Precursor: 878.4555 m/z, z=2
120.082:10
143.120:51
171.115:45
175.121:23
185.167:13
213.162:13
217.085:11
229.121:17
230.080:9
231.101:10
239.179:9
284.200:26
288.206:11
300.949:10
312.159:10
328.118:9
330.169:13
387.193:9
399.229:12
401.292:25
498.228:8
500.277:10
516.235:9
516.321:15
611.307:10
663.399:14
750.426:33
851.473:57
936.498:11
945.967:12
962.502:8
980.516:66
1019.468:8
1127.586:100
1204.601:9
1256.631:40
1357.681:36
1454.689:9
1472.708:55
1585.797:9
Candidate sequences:
#1 GIIDTEFETSFDLLR | 0.99
Chemical formula: C79H122N18O27
Bonds covered: 12 of 14
Fragment annotation: {"imm F": 120.082, "a2": 143.120, "b2": 171.115, "y1": 175.121, "int. DT": 217.085, "int. ID": 229.121, "int. TE": 231.101, "b3": 284.200, "y2": 288.206, "int. IDT-H2O": 312.159, "int. IDT": 330.169, "b4": 399.229, "y3": 401.292, "b5": 500.277, "y4": 516.321, "b6-H2O": 611.307, "y6": 750.426, "y7": 851.473, "y8-H2O": 962.502, "y8": 980.516, "y9": 1127.586, "y10": 1256.631, "y11": 1357.681, "y12-H2O": 1454.689, "y12": 1472.708, "y13": 1585.797}

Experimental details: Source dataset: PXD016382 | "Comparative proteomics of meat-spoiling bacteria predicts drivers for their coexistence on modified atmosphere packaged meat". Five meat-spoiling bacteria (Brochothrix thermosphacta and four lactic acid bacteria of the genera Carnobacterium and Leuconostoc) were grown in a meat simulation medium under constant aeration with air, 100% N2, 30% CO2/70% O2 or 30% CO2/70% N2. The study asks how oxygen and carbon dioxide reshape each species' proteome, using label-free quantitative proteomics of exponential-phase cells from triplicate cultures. Sample conditions: material: bacterial cells; medium: meat simulation medium; time: exponential growth phase. Protein cleavage by trypsin. Note that the data were acquired on Q Exactive HF-X with HCD fragmentation.